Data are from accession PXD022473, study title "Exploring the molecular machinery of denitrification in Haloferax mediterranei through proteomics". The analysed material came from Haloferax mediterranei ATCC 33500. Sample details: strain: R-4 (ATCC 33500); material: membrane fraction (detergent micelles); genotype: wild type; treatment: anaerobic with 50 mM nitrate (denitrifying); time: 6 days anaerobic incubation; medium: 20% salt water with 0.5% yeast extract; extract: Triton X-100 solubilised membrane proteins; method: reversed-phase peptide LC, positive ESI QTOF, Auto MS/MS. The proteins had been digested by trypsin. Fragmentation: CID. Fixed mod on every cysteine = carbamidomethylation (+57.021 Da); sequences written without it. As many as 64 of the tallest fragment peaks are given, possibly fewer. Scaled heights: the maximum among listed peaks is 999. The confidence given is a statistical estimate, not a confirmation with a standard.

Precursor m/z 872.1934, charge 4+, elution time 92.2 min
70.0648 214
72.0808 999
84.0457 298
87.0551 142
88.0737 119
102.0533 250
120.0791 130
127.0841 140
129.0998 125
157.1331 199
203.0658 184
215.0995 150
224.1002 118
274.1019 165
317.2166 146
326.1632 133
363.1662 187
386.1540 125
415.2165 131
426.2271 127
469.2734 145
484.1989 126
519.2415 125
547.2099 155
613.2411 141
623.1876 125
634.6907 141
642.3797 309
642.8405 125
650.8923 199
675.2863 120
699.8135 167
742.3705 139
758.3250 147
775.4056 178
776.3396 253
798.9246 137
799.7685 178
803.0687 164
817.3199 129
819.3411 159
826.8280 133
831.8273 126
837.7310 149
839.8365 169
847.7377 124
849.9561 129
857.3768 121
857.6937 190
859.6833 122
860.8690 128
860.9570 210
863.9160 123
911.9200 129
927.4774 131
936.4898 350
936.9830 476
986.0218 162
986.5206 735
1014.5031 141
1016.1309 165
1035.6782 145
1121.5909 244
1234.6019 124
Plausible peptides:
1) ALGQVTTDDIETGDVVEPVYVEELRDPEVGIK: 0.90
Modified residues: none | Molecular formula: C152H245N37O56 | Explained intensity: 30% | Backbone bonds with an ion: 8 of 31 | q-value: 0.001 | Observed mass: 3484.744 Da | Stretches of unproven order: A1-V5, T6-I10, E11-T12, G13-V15, E17-V21, E22-D26, P27-V29, G30-K32
Assigned peaks:
70.06,imm(P)
72.08,imm(V)
102.05,imm(E)
157.13,a(2)
274.10,TGD internal
317.22,y(3)
469.27,b(5)
642.38,y(6)
642.84,y(11)^2
927.48,y(16)-H2O^2
936.49,y(16)^2
986.02,y(17)^2
1014.50,b(10)
1121.59,y(20)^2